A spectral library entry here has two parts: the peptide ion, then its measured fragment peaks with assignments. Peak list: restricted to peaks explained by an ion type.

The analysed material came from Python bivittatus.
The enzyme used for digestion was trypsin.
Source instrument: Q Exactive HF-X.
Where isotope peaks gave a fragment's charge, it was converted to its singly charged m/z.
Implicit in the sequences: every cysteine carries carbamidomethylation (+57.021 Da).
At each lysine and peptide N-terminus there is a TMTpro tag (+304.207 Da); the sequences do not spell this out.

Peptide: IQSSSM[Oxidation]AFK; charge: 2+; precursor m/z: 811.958
305.214 517 whole tag
390.303 428 a1+
418.298 946 b1+
451.319 999 y1+
546.357 418 b2+
598.388 383 y2+
633.389 197 b3+
669.425 314 y3+
720.419 183 b4+
752.463 168 y4-CH4SO+
807.453 176 b5+
839.495 179 y5-CH4SO+
890.491 163 b6-CH4SO+
961.526 267 b7-CH4SO+
1013.557 295 y7-CH4SO+
1108.593 247 b8-CH4SO+
1141.615 352 y8-CH4SO+
Match confidence: 99%

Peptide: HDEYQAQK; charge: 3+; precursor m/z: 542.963
110.072 55 Imm-H
136.076 341 Imm-Y
221.640 183 b1++
245.077 34 int. DE
281.679 45 y2-NH3++
292.129 49 int. YQ
305.214 101 whole tag
414.279 53 a1+
442.273 143 b1+
451.320 387 y1+
557.300 648 b2+
561.368 67 y2-H2O+
562.352 125 y2-NH3+
579.379 219 y2+
650.416 271 y3+
658.347 294 a3+
686.343 999 b3+
760.463 44 y4-H2O+
761.448 72 y4-NH3+
778.474 38 y4+
821.411 231 a4+
849.406 370 b4+
977.464 158 b5+
1048.500 35 b6+
Match confidence: 99%

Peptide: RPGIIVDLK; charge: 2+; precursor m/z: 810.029
305.214 18 whole tag
451.320 34 y1+
461.315 60 b1+
564.404 83 y2+
679.431 16 y3+
778.498 11 y4+
1038.625 16 b7-NH3+
1055.652 244 b7+
1158.741 39 y8+
1168.736 16 b8+
1619.048 999 precursor+
Match confidence: 99%